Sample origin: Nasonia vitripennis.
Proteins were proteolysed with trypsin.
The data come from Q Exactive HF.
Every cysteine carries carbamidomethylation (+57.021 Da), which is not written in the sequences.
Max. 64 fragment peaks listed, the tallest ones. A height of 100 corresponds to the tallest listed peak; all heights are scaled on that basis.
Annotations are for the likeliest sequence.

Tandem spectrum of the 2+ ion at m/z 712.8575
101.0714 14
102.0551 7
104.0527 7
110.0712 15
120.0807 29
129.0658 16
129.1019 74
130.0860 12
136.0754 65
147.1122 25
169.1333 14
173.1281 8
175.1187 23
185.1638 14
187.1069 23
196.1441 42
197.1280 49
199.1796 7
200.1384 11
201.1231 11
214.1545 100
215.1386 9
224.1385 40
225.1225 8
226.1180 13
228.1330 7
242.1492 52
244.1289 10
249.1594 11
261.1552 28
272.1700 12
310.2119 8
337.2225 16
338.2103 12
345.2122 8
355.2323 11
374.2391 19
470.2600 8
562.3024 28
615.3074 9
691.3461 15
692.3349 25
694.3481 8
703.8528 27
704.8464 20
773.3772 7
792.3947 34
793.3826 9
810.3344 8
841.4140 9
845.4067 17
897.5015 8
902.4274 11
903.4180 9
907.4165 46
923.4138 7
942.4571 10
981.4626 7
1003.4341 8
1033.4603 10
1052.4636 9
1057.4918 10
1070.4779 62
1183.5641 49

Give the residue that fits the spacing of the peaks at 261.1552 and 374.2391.
Taking the difference yields 113.0839, in agreement with leucine or isoleucine (L/I), residue mass 113.0841.

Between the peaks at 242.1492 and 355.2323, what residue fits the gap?
Difference 113.0831, in line with leucine or isoleucine (L/I) (residue mass 113.0841).

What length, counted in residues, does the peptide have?
12 residues.

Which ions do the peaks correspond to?
101.07 -> a1, 102.06 -> immonium E, 104.05 -> immonium M, 129.10 -> y1-H2O, 130.09 -> y1-NH3, 136.08 -> immonium Y, 147.11 -> y1, 200.14 -> internal LN-CO, 214.15 -> a2, 224.14 -> b2-H2O, 225.12 -> b2-NH3, 228.13 -> internal LN, 242.15 -> b2, 244.13 -> y2-NH3, 261.16 -> y2, 337.22 -> b3-H2O, 338.21 -> b3-NH3, 355.23 -> b3, 374.24 -> y3, 562.30 -> y5, 615.31 -> b5-H2O, 691.35 -> y6, 703.85 -> parent-H2O++, 792.39 -> y7, 845.41 -> b7-H2O, 902.43 -> b8-H2O, 903.42 -> b8-NH3, 907.42 -> y8, 1033.46 -> b9-H2O, 1052.46 -> y9-H2O, 1070.48 -> y9, 1183.56 -> y10

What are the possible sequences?
QIIYDTEGMLNK - 99%